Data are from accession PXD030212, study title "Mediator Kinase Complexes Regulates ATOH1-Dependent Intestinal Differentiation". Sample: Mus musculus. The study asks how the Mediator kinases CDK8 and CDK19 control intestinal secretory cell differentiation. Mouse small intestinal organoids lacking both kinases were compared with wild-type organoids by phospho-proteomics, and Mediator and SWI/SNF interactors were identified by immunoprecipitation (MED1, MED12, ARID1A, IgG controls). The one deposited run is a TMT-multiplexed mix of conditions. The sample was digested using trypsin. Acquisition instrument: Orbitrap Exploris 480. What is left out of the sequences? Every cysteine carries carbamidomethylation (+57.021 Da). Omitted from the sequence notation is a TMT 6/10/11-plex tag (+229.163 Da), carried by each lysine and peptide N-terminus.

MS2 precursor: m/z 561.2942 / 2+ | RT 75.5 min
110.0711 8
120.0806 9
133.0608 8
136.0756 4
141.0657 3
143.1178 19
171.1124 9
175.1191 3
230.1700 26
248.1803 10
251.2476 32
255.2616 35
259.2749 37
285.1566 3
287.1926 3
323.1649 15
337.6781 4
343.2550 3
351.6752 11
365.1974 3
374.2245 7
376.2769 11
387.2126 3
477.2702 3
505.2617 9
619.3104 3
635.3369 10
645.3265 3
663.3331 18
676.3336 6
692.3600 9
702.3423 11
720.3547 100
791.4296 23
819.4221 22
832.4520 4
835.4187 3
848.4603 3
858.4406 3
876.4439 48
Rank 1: GSMGTGVGLGG (99%)
PTMs: only the fixed ones | Intensity explained: 62% | Bond coverage: 8 of 10 | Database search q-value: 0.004 | From protein: Keratin, type II cytoskeletal 8 (Krt8, P11679) | Protein positions: 50-60 | Taxon: Mus musculus | Observed mass: 1120.574 Da | Peptide ends: one end was not made by the enzyme
Peak assignments: 133.0608 -> y2 | 143.1178 -> int. GL-CO | 171.1124 -> int. GL | 230.1700 -> whole tag | 285.1566 -> y4-H2O | 287.1926 -> b1 | 374.2245 -> b2 | 477.2702 -> a3 | 505.2617 -> b3 | 635.3369 -> a5 | 645.3265 -> b5-H2O | 663.3331 -> b5 | 692.3600 -> a6 | 702.3423 -> b6-H2O | 720.3547 -> b6 | 791.4296 -> a7 | 819.4221 -> b7 | 858.4406 -> b8-H2O | 876.4439 -> b8